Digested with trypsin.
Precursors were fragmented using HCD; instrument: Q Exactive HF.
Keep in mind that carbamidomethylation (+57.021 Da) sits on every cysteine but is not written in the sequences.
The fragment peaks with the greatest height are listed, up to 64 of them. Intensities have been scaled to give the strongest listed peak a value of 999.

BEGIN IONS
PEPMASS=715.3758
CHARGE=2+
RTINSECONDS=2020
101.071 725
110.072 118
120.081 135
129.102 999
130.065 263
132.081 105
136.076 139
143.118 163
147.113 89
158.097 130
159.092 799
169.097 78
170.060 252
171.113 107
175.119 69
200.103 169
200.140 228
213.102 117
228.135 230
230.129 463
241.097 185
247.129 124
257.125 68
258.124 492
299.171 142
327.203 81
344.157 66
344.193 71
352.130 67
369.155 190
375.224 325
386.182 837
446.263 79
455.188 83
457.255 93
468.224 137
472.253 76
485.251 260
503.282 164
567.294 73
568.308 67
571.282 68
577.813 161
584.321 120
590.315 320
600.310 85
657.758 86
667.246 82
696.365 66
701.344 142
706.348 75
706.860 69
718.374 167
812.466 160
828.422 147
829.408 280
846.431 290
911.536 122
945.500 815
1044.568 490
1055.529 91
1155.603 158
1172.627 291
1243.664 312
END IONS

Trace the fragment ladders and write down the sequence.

Converting the precursor at m/z 715.3758 (2+) to neutral mass gives 1428.737 Da.

y ions read from the C-terminal end; the starting point is water plus a proton (19.018):
y2 247.129: +228.111 = a gap that fits D + L/I, or E + V, or M + P (order open)
y3 375.224: +128.095 = K
y4 446.263: +71.039 = A
y5 503.282: +57.019 = G
y6 590.315: +87.033 = S
y7 718.374: +128.059 = Q
y8 846.431: +128.057 = Q
y9 945.500: +99.069 = V
y10 1044.568: +99.068 = V
y11 1172.627: +128.059 = Q
y12 1243.664: +71.037 = A
From the final y ion to the full peptide (MH+): 186.08 = W

For the b series, read from the N-terminus and start from a proton (1.007):
b2 258.124: +257.117 = a gap that fits A + W, or E + Q (order open)
b3 386.182: +128.058 = Q
b4 485.251: +99.069 = V
b5 584.321: +99.070 = V
b 1055.529: +471.208 = an unresolved gap
Subtract the last b ion from the whole peptide (MH+, less water): 356.20 = an unresolved gap

That gives WAQVVQQSGAK[228.111]; these steps do not settle the rest.

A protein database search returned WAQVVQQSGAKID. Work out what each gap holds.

ID weighs 228.111, for the gap of 228.111.
The peptide's calculated mass is 1428.736 Da.

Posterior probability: 0.99
Fragment ions:
mz,ion
101.071,Imm-Q
159.092,Imm-W
200.103,int. AQ
200.140,int. AK
228.135,int. QV
230.129,a2
247.129,y2
257.125,int. QQ
258.124,b2
299.171,int. AQV
327.203,int. QVV
344.157,int. QQS
344.193,int. SGAK
369.155,b3-NH3
375.224,y3
386.182,b3
446.263,y4
457.255,a4
468.224,b4-NH3
485.251,b4
503.282,y5
567.294,b5-NH3
577.813,y11-H2O++
584.321,b5
590.315,y6
701.344,y7-NH3
706.860,parent-NH3++
718.374,y7
828.422,y8-H2O
829.408,y8-NH3
846.431,y8
945.500,y9
1044.568,y10
1055.529,b10
1155.603,y11-NH3
1172.627,y11
1243.664,y12